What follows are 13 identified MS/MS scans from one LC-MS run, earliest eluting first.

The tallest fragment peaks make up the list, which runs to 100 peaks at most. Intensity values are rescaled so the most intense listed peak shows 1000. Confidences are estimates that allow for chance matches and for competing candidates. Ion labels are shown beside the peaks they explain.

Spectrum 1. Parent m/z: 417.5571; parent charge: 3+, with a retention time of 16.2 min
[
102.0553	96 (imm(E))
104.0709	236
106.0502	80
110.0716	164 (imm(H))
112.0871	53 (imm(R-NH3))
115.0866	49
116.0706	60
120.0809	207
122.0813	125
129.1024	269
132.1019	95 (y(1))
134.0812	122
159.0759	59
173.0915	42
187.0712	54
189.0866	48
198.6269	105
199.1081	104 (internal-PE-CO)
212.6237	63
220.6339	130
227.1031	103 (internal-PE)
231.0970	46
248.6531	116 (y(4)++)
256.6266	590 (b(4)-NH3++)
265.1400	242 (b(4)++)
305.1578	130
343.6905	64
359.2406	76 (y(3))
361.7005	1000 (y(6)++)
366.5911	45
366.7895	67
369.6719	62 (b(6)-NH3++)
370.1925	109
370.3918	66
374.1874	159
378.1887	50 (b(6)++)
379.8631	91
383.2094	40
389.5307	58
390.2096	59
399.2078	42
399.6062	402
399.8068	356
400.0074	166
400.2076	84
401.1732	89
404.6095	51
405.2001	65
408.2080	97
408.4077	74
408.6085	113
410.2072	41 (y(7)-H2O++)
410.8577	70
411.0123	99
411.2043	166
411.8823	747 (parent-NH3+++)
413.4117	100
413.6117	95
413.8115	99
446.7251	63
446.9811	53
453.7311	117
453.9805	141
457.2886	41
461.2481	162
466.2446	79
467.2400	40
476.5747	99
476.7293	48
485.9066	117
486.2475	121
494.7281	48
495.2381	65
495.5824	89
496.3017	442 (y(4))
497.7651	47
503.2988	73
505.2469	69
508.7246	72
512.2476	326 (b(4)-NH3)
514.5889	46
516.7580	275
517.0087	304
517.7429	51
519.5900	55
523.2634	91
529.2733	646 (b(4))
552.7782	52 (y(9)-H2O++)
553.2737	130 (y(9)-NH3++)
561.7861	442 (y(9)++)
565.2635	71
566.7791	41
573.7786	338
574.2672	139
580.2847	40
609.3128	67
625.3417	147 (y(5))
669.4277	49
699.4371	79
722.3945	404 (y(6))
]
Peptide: KERDPEHRAL
Confidence: secure, 99%

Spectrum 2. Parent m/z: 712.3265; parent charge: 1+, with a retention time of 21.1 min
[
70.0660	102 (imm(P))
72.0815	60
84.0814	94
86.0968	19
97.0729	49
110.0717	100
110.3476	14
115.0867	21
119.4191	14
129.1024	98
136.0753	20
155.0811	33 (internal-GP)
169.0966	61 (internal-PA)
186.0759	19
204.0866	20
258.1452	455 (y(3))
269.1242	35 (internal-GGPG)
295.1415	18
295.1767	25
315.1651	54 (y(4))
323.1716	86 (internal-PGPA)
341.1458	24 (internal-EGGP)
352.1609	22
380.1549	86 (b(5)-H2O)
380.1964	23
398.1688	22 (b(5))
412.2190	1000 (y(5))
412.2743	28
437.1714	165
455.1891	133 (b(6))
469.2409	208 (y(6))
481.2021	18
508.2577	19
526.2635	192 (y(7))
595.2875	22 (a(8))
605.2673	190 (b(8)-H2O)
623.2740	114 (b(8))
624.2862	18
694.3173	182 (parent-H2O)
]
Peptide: GEGGPGPAA
Confidence: secure, 99%

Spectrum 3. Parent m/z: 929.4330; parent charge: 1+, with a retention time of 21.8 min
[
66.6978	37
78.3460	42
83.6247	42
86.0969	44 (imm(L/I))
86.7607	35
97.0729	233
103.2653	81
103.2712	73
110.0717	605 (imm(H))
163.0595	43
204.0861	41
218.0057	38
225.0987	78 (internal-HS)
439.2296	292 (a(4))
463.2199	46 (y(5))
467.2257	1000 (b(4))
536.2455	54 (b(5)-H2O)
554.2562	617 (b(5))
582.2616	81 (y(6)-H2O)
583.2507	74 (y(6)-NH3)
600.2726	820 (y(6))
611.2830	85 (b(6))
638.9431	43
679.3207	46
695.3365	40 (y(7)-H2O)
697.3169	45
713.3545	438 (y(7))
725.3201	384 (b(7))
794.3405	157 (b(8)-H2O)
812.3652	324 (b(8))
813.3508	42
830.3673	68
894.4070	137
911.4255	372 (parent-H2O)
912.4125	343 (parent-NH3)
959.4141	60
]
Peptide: SEIHSGNSV
Confidence: secure, 99%

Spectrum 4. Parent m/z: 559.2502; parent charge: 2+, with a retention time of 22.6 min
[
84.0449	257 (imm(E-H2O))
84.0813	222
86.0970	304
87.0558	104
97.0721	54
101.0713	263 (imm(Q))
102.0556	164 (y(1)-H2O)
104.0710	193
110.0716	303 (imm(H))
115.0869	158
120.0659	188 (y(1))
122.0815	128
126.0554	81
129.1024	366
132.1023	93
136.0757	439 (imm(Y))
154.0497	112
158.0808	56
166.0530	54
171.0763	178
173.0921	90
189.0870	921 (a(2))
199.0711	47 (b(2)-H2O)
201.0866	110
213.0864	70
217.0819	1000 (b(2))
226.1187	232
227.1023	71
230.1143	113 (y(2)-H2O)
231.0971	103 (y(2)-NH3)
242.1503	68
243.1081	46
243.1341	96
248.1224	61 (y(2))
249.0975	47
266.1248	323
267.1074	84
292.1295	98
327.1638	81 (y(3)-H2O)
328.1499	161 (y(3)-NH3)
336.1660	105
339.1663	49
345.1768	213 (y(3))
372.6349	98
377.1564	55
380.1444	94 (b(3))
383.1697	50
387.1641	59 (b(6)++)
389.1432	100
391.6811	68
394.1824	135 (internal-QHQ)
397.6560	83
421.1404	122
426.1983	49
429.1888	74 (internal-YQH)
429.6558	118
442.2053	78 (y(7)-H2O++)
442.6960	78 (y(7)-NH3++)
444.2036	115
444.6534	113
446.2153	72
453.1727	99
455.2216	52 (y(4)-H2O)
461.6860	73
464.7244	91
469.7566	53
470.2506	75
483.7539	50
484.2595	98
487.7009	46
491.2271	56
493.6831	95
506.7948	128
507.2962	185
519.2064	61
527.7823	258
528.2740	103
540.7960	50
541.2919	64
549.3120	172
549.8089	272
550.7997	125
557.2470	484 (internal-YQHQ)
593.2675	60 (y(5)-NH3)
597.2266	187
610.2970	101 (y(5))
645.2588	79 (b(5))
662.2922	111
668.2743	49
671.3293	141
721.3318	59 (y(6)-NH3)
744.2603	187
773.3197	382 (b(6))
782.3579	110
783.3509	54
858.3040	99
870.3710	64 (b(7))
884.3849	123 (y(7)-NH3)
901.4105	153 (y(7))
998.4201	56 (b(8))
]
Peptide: SEYQHQPQT
Confidence: secure, 99%

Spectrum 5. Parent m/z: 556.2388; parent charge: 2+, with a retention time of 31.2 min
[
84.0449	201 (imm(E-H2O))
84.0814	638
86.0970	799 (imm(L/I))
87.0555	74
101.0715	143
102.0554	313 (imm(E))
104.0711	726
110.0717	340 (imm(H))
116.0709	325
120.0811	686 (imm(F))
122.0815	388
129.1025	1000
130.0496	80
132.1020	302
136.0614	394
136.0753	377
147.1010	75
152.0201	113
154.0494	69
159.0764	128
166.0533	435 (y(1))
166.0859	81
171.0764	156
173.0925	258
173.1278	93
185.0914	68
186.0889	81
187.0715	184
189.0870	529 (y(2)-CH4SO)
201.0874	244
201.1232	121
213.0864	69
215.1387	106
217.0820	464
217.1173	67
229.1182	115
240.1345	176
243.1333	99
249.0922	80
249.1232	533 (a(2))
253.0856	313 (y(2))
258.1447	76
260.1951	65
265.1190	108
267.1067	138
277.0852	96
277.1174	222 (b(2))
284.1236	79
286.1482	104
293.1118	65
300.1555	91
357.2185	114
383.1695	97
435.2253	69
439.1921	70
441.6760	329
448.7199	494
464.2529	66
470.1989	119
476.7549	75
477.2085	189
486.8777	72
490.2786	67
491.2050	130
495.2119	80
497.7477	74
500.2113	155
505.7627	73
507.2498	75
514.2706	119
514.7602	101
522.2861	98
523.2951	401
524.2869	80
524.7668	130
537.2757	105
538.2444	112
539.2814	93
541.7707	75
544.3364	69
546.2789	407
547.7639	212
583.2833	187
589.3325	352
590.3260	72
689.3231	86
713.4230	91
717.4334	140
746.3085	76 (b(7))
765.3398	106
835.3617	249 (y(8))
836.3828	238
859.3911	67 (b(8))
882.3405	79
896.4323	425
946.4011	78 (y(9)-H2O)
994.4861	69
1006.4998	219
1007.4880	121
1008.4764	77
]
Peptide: FESSSHAISM[Oxidation]
Confidence: probable, 90%

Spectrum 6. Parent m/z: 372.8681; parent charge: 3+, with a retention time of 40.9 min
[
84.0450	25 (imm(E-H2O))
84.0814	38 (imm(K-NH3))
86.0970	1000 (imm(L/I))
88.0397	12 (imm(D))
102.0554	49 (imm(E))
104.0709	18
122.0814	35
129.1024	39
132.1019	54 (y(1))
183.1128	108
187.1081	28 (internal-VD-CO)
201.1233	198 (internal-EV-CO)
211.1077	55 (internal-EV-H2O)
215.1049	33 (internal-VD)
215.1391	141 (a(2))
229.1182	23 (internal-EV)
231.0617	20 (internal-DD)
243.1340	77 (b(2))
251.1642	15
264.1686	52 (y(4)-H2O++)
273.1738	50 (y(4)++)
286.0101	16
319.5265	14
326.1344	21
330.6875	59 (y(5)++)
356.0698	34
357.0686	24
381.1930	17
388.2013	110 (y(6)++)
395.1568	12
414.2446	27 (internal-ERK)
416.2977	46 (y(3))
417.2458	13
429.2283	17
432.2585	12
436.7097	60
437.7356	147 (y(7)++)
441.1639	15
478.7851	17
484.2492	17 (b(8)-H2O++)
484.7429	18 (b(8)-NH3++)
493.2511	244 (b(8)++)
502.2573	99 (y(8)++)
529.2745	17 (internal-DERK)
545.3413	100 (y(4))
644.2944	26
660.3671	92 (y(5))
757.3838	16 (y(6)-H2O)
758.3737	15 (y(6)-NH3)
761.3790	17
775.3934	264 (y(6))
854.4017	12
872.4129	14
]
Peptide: IEVDDERKL
Confidence: secure, 99%

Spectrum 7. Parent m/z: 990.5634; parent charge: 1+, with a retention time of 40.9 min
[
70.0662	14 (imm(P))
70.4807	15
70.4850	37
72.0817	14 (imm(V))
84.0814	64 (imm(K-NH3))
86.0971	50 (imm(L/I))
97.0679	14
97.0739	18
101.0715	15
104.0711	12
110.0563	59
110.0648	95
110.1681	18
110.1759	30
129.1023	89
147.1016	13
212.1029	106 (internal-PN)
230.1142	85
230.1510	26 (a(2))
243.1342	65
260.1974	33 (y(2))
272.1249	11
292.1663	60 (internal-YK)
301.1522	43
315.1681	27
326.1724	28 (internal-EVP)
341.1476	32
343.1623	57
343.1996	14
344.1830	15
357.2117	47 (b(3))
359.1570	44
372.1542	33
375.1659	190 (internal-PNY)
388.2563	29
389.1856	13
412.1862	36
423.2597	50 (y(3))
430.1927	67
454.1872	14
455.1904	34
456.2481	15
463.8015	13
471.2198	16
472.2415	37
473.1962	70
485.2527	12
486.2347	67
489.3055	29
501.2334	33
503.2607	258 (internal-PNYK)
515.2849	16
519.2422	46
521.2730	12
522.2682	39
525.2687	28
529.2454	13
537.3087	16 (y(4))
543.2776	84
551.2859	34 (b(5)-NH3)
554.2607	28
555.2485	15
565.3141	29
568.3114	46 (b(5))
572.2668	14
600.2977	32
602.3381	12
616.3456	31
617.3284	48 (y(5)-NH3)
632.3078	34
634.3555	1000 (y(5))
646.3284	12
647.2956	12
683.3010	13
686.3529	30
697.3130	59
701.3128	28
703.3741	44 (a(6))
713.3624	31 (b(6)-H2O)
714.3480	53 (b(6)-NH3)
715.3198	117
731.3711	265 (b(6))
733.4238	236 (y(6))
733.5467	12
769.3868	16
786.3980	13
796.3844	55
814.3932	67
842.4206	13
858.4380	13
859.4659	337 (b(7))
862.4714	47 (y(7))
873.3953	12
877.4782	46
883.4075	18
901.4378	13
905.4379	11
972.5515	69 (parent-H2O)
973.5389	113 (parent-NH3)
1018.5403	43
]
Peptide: KEVPNYKL
Confidence: secure, 99%

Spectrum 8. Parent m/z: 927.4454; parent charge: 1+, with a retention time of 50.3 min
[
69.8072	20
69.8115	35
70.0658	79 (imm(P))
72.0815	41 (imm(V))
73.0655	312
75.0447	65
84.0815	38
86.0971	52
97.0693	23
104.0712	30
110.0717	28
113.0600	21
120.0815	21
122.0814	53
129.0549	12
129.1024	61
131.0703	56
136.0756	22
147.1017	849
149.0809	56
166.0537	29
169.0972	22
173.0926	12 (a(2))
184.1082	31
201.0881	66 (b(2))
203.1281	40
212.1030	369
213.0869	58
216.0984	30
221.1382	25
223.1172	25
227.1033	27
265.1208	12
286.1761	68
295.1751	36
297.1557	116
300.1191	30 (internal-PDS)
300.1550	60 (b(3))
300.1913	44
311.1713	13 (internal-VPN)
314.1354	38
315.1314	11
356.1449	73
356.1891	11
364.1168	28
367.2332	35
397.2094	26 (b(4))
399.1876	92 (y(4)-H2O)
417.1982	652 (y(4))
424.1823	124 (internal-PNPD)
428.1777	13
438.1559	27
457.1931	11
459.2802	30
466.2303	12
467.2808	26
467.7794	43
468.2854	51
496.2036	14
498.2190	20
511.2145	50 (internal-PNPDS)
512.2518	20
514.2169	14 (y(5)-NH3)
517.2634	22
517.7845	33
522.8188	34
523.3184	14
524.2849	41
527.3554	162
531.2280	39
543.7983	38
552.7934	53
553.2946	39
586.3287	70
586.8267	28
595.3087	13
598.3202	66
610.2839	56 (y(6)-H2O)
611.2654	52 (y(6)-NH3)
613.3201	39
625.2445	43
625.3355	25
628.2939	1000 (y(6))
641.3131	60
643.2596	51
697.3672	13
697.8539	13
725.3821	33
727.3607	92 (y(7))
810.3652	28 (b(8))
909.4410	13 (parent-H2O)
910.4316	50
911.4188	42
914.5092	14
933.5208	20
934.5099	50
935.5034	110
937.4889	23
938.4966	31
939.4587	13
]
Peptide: AEVPNPDSV
Confidence: secure, 99%

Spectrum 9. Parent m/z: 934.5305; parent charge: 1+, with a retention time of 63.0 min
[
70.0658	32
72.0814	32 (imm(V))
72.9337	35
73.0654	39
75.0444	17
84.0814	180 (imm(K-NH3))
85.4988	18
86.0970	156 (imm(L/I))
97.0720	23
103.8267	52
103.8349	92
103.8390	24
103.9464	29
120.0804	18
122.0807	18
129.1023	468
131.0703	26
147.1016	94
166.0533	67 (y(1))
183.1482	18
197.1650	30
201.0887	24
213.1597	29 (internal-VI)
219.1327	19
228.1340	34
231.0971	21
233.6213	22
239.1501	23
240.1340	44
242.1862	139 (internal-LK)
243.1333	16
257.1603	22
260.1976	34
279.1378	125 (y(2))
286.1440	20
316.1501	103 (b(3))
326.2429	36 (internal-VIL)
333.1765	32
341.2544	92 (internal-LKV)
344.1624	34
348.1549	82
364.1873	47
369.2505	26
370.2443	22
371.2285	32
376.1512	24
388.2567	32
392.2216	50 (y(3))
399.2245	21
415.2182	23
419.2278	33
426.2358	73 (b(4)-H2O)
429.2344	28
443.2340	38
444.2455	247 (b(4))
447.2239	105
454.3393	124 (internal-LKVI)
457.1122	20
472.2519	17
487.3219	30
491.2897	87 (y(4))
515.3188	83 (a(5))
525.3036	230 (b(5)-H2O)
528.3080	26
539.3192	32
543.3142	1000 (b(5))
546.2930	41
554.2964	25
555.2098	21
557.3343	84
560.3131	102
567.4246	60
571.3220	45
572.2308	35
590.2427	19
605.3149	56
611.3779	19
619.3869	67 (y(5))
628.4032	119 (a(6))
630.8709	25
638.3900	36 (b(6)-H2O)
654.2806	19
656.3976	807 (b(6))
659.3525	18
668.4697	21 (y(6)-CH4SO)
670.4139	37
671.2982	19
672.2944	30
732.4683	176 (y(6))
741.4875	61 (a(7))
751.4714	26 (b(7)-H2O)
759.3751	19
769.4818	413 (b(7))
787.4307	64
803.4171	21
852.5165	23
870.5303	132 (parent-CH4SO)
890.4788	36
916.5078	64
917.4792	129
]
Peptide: SDLKVILM[Oxidation]
Confidence: secure, 99%

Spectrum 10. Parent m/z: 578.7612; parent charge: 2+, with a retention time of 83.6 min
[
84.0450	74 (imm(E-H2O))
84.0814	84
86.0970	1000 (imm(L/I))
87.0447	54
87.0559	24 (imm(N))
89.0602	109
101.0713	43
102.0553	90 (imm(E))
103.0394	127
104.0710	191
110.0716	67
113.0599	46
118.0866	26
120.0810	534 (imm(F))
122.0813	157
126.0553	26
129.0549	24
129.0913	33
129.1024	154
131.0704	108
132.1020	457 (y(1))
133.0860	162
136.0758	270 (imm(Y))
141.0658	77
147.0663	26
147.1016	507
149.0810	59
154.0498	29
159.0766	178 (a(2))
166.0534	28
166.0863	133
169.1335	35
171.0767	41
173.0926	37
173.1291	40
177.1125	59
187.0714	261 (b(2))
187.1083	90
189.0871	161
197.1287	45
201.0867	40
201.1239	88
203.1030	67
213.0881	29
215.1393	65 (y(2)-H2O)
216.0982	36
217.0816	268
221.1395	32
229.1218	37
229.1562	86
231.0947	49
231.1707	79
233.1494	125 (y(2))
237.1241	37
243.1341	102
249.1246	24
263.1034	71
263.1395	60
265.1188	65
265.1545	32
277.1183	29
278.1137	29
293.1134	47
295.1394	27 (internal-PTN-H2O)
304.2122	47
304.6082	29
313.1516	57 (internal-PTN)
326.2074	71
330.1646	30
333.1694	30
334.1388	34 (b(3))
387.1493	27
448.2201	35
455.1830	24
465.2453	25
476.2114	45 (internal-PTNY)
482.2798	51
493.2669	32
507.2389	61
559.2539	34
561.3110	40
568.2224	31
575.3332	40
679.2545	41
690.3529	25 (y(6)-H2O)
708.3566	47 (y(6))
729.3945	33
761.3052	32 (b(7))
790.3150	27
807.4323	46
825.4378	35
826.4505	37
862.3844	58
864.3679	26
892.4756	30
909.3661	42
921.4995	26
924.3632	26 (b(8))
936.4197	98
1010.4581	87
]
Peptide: GEFDPTNYTL
Confidence: secure, 99%

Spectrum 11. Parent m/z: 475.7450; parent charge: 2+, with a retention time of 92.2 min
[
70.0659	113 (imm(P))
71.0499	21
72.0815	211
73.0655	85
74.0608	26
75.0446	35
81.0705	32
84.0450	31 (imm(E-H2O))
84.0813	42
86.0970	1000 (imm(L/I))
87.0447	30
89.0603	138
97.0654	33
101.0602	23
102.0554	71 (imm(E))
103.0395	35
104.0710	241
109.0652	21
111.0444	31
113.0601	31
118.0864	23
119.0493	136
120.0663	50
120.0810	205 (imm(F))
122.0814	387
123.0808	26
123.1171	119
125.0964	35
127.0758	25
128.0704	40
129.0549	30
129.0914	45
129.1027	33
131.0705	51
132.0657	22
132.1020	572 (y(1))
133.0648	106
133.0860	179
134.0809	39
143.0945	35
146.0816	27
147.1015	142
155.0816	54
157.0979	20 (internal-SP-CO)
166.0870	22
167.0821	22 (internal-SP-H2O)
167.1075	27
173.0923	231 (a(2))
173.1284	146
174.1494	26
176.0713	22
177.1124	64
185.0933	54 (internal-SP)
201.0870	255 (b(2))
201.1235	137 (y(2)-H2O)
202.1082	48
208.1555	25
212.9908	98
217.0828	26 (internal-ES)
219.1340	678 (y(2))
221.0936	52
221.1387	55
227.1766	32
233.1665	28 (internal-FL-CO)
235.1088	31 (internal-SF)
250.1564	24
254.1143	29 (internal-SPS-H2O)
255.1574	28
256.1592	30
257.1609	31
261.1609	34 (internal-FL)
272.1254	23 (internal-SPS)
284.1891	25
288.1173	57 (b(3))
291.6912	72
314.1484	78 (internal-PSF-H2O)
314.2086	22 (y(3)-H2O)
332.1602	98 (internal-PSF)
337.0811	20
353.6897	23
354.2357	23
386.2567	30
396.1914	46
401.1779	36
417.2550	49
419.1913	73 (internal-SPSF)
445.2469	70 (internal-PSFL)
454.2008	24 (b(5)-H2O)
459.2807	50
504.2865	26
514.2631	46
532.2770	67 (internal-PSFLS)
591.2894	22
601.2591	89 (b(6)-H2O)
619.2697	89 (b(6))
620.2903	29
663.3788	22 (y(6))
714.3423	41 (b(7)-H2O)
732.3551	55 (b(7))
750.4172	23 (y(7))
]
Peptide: AESPSFLSL
Confidence: secure, 98%

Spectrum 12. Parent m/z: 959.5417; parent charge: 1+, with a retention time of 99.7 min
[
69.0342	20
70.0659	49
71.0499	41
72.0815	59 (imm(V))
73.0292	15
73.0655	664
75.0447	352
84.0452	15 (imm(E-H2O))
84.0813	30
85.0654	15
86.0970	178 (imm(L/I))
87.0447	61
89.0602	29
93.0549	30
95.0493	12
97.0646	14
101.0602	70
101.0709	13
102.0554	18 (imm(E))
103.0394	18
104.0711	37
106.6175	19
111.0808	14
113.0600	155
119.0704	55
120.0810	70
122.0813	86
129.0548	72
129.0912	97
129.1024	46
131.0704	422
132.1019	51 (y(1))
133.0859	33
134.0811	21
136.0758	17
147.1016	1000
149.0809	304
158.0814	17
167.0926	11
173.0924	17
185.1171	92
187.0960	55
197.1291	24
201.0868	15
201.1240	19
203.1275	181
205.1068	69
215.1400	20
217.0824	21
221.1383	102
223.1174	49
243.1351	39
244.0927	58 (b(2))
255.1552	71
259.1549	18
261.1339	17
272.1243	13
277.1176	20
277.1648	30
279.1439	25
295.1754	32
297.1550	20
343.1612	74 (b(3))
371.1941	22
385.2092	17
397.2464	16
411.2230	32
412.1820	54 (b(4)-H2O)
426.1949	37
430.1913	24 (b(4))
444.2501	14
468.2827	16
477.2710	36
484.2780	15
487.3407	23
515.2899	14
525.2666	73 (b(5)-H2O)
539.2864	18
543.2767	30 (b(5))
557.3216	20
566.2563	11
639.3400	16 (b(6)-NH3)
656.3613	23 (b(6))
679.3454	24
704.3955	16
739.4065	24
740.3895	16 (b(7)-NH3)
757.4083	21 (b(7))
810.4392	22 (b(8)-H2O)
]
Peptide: NEVSLLTAL
Confidence: probable, 90%
Likely interfering peptide: AEAIVPTLF, charge 1, m/z 960.54; its peaks: 201.0868: b(2), 272.1243: b(3), 385.2092: b(4), 477.2710: y(4), 484.2780: b(5)

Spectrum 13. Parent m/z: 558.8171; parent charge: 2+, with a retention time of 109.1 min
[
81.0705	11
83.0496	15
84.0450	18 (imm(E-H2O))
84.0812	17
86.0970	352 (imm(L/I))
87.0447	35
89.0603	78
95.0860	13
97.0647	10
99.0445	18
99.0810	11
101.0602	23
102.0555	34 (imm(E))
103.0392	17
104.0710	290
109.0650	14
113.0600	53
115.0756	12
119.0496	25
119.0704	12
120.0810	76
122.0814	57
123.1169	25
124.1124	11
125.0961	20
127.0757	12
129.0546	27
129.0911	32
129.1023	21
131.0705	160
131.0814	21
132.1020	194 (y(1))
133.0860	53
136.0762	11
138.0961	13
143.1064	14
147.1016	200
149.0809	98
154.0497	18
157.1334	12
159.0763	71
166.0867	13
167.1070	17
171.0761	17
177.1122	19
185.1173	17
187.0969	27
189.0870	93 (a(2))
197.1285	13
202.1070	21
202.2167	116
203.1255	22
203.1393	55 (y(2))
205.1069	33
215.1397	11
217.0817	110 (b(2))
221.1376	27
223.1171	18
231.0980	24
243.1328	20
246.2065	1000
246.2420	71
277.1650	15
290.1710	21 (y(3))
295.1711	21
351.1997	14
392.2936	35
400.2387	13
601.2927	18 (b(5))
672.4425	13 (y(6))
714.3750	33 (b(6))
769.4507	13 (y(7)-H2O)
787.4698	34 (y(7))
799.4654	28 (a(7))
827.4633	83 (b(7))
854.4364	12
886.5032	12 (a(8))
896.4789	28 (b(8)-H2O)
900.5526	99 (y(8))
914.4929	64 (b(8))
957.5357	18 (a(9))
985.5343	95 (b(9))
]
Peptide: SELDRLLSAL
Confidence: secure, 99%

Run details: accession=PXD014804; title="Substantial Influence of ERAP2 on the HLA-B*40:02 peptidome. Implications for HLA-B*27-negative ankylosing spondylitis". Origin (species): Homo sapiens. Sample details: strain: HMy2.C1R transfected with HLA-B*40:02; material: B lymphoblastoid cells; extract: HLA class I-bound peptides (W6/32 immunoaffinity, acid elution). A protease was not used on the sample before the peptides were measured. Spectra from Q Exactive, fragmentation method HCD.